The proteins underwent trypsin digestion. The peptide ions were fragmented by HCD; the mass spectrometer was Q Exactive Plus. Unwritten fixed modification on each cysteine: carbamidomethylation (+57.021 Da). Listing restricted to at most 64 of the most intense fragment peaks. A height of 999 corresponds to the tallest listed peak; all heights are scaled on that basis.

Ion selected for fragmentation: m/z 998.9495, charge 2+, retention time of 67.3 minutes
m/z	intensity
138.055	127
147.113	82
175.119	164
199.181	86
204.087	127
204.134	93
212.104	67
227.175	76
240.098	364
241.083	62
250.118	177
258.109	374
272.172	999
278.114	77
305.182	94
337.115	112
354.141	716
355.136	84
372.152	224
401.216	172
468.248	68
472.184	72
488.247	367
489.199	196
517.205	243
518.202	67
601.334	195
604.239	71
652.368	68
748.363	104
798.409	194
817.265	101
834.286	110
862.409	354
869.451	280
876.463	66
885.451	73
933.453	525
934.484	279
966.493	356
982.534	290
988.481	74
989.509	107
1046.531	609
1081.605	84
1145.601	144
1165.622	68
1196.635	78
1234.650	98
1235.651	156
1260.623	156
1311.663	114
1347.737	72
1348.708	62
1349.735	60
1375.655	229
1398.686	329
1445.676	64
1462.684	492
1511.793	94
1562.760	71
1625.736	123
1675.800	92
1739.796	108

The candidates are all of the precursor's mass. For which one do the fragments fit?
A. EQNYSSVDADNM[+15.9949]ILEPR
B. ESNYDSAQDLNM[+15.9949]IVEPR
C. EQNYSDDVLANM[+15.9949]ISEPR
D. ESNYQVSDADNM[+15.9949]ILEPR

C, i.e. EQNYSDDVLANM[+15.9949]ISEPR.

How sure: high, 99%
Annotation:
- 175.119: y1
- 240.098: b2-H2O
- 241.083: b2-NH3
- 250.118: int NY-CO
- 258.109: b2
- 272.172: y2
- 278.114: int NY
- 354.141: b3-H2O
- 372.152: b3
- 401.216: y3
- 488.247: y4
- 517.205: b4-H2O
- 601.334: y5
- 604.239: b5-H2O
- 748.363: y6
- 798.409: y7-CH4SO
- 834.286: b7-H2O
- 862.409: y7
- 869.451: y8-CH4SO
- 933.453: y8
- 982.534: y9-CH4SO
- 1046.531: y9
- 1081.605: y10-CH4SO
- 1145.601: y10
- 1196.635: y11-CH4SO
- 1260.623: y11
- 1311.663: y12-CH4SO
- 1375.655: y12
- 1398.686: y13-CH4SO
- 1462.684: y13
- 1625.736: y14
- 1675.800: y15-CH4SO
- 1739.796: y15